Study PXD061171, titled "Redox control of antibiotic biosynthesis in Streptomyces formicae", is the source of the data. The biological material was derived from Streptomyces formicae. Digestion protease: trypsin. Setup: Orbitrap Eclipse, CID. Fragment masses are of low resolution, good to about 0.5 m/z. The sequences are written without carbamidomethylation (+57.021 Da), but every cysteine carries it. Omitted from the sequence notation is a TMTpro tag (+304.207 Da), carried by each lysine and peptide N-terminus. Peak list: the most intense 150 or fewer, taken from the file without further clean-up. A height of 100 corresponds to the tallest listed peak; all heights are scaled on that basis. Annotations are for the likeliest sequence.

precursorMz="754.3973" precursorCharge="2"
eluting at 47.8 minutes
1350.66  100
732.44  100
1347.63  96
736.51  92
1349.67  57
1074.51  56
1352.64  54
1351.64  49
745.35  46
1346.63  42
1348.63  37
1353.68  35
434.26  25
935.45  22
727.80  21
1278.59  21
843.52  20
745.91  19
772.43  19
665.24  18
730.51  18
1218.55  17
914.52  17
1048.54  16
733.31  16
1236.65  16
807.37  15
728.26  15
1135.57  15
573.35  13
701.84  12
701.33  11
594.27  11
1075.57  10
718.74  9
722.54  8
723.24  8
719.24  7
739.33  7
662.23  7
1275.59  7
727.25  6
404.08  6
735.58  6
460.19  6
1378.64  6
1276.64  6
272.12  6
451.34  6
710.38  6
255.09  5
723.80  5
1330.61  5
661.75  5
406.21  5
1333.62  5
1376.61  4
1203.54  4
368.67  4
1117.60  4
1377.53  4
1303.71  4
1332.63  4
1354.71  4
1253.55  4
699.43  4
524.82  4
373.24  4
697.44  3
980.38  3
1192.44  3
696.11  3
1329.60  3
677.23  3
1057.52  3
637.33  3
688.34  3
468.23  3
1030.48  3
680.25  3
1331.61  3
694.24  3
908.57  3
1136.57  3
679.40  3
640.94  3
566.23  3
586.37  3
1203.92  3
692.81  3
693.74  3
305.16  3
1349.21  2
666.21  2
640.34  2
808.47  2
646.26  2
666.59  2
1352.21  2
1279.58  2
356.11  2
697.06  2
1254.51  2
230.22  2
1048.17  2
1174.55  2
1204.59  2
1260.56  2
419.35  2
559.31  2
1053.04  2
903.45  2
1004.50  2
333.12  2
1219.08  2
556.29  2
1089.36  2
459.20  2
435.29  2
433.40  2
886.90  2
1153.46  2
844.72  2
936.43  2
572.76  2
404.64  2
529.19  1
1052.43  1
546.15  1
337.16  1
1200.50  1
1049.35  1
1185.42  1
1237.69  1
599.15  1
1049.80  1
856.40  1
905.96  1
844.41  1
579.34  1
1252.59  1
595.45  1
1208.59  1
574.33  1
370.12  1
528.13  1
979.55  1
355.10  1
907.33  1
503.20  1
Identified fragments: 272.12 (y2 +PR); 373.24 (y3 +T); 460.19 (y4 +S); 573.35 (y5 +L); 701.33 (y6 +Q); 772.43 (y7 +A); 843.52 (y8 +A); 914.52 (y9 +A); 1074.51 (y10 +C); 434.26 (b1 +E); 594.27 (b2 +C); 665.24 (b3 +A); 736.51 (b4 +A); 807.37 (b5 +A); 935.45 (b6 +Q); 1048.54 (b7 +L); 1135.57 (b8 +S); 1236.65 (b9 +T); 1333.62 (b10 +P); 1057.52 (y10-17); 1030.48 (b7-18); 1117.60 (b8-18); 1218.55 (b9-18); 406.21 (a1); 566.23 (a2); 637.33 (a3); 745.35 (prec-18(2+)); 435.29 (b1 M+1); 574.33 (y5 M+1); 595.45 (b2 M+1); 666.21 (b3 M+1); 808.47 (b5 M+1); 844.41 (y8 M+1); 936.43 (b6 M+1); 1049.35 (b7 M+1); 1075.57 (y10 M+1); 1136.57 (b8 M+1); 1237.69 (b9 M+1)
Suggested sequence: ECAAAQLSTPR, probability 99%
Calculated mass: 1506.7785 Da; Precursor mass error: +1.0 ppm; Bond coverage: 10 of 10; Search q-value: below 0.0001; Protein match: Diaminopimelate decarboxylase (lysA, A0A291QFJ8); Residues: 306-316; Organism: Streptomyces formicae; Neutral mass: 1506.780 Da